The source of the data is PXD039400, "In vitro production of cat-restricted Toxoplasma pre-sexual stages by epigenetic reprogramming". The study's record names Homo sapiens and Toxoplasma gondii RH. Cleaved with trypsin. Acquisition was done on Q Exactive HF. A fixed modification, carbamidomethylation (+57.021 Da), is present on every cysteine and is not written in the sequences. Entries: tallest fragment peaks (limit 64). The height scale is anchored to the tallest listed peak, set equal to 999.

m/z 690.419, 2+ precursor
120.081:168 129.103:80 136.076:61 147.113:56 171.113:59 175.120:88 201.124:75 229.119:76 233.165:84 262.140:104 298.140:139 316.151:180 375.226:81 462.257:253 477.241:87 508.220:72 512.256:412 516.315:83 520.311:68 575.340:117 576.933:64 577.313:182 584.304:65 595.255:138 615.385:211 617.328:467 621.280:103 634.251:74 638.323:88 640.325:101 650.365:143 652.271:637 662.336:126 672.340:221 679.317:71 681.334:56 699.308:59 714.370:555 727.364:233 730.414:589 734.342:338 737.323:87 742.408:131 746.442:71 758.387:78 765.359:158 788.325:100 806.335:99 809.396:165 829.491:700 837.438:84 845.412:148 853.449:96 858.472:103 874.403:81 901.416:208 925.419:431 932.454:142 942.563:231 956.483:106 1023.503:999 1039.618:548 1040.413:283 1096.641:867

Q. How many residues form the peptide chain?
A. A total of 13 residues.

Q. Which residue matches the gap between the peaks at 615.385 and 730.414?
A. With a residue mass of 115.027, aspartate (D) matches the gap of 115.029.

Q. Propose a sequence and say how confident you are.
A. VAIGPLVDVQQLK
Chance of being right: 99%

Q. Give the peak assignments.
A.
| m/z | ion |
|---|---|
| 147.113 | y1 |
| 516.315 | y4 |
| 615.385 | y5 |
| 730.414 | y6 |
| 942.563 | y8 |
| 1039.618 | y9 |
| 520.311 | y9++ |
| 1096.641 | y10 |
| 171.113 | b2 |
| 129.103 | y1-H2O |

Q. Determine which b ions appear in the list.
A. b2.